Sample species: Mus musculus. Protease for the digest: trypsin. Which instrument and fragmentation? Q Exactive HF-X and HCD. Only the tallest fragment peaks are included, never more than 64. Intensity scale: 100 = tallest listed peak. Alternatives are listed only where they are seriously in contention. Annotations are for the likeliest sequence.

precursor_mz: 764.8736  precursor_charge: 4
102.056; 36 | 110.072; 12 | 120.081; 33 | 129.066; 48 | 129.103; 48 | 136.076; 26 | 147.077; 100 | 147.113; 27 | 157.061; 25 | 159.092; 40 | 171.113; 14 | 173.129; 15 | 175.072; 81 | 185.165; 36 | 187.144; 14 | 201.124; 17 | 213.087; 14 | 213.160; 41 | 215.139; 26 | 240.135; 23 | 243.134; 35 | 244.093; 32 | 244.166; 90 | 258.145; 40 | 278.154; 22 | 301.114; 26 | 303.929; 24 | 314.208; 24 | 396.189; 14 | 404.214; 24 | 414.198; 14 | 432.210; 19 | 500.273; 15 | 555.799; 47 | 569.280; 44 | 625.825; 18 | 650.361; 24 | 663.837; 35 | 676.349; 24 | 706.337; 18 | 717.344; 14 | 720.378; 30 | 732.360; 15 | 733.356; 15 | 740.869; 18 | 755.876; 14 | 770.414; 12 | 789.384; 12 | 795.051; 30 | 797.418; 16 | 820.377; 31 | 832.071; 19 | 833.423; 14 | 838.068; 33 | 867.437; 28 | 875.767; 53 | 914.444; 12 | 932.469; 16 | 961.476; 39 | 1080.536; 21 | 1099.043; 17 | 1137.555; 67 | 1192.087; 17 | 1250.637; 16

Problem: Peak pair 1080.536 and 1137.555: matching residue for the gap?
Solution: Spacing 57.019 -> glycine (G), residue mass 57.021.

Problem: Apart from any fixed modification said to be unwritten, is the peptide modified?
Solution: Nope.

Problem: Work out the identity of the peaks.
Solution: 102.06 (imm(E)), 110.07 (imm(H)), 120.08 (imm(F)), 129.10 (y1-H2O), 136.08 (imm(Y)), 147.08 (a2), 147.11 (y1), 157.06 (b2-H2O), 159.09 (imm(W)), 171.11 (int(GL)), 175.07 (b2), 187.14 (int(TL-CO)), 215.14 (int(TL)), 240.14 (int(SGL-H2O)), 243.13 (int(LE)), 244.09 (b3-H2O), 258.15 (int(SGL)), 278.15 (y2), 301.11 (b4-H2O), 404.21 (a5), 414.20 (b5-H2O), 432.21 (b5), 569.28 (y4), 625.83 (y10^2+), 676.35 (y11^2+), 706.34 (y5), 732.36 (y12-NH3^2+), 740.87 (y12^2+), 795.05 (y20^3+), 797.42 (y13^2+), 820.38 (y6), 838.07 (y21^3+), 875.77 (y22^3+), 932.47 (y24^3+), 961.48 (y25^3+), 1080.54 (y8), 1099.04 (y19^2+), 1137.56 (y9), 1192.09 (y20^2+), 1250.64 (y10)

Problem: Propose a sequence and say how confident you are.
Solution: SSSGLLEWDSKSDALETLGFLNHYQMK, 0.99

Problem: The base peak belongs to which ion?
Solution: The peak at m/z 147.077 belongs to a2, i.e. the first 2 residues (SS), charge 1+, minus CO.

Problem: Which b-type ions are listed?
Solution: b2 and b5.

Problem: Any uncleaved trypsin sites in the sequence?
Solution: 1 (after K11).